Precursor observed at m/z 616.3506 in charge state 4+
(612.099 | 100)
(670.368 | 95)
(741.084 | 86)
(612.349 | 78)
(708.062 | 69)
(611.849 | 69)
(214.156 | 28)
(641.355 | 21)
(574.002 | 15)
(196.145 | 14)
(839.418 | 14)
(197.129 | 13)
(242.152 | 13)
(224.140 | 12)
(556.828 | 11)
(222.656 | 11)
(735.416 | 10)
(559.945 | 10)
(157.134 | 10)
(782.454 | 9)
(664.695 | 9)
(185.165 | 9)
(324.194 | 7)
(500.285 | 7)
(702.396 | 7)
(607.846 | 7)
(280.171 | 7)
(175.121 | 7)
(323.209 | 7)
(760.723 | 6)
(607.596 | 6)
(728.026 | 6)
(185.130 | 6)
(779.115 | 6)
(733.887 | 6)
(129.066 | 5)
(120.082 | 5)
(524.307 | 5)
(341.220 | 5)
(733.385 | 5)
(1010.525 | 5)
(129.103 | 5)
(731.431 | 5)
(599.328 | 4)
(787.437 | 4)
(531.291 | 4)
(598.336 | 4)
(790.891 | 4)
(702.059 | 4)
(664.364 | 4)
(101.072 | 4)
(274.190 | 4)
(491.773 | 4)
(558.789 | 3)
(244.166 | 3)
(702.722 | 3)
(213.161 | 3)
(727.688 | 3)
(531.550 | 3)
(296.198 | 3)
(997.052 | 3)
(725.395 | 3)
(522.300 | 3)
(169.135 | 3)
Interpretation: QIVISSDRPPKEIPTLEDRLR - firm, 99%
Modifications: none; Chemical formula: C107H184N32O34; Calculated monoisotopic mass: 2461.3653 Da; Matched intensity: 75%; Source protein: Chromosomal replication initiator protein DnaA (dnaA, A0A1M6D235); Protein positions: 239-259; Order not fixed by the main ion series: Q1-I2, P9-E12, P14-E17, R19-L20
Peak labels: 612.099 [p-17(4+)] | 670.368 [y17(3+)] | 741.084 [y19(3+)] | 612.349 [y15(3+)] | 708.062 [y18(3+)] | 611.849 [p-18(4+)] | 214.156 [a2] | 641.355 [y16(3+)] | 574.002 [y14(3+)] | 242.152 [b2] | 224.140 [b2-18] | 556.828 [y9(2+)] | 222.656 [y3(2+)] | 782.454 [y13(2+)] | 185.165 [int(IV-28)] | 324.194 [b3-17] | 500.285 [y8(2+)] | 280.171 [y4(2+)] | 175.121 [y1] | 323.209 [b3-18] | 524.307 [b5-17] | 341.220 [b3] | 101.072 [a1] | 491.773 [y8-17(2+)] | 213.161 [int(IV)] | 725.395 [b7-18]

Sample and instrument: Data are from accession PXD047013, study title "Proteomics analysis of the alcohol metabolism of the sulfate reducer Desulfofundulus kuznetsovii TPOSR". Species of origin: Desulfofundulus sp. TPOSR. Conditions of this sample: strain: TPOSR (DSM 110707); genome: GCF_011393055.1; material: cells; treatment: lactate (20 mM) as electron donor; time: mid-exponential phase. The proteins were cleaved with trypsin. Fragmentation was carried out by HCD, with Orbitrap Exploris 480 as the instrument.